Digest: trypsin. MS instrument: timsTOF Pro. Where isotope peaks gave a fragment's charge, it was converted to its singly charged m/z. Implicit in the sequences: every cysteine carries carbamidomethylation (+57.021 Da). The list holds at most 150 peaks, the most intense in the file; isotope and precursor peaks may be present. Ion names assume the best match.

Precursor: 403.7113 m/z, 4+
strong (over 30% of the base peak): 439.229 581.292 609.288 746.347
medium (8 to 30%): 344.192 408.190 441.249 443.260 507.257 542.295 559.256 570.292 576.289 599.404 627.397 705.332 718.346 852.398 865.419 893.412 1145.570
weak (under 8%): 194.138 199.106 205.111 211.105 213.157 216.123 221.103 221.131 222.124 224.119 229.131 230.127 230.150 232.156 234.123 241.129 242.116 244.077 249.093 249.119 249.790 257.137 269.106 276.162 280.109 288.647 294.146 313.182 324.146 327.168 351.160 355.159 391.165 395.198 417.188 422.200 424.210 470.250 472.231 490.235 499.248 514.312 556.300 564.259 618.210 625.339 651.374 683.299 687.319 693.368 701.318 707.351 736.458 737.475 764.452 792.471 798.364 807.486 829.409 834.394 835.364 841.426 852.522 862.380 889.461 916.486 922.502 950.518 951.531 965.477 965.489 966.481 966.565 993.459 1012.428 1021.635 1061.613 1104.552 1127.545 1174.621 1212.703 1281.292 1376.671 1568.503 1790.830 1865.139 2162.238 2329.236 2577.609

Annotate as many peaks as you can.
- 609.288: b4
- 746.347: b5
- 581.292: a4
- 893.412: b6
- 865.419: a6
- 718.346: a5
- 408.190: y3
- 344.192: y3-CH4SO
- 507.257: y4
- 443.260: y4-CH4SO
- 294.146: y2
- 391.165: y3-NH3
- 490.235: y4-NH3
- 472.231: b3
- 230.150: y2-CH4SO

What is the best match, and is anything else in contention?
REWHHFLVVNM[Oxidation]K, probability 99%

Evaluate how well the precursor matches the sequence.
By calculation the m/z is 403.7108, which means an error of +1.3 ppm.

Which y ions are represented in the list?
y2, y3 and y4.

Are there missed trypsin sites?
Missed cleavages: 1; C-terminal to R1.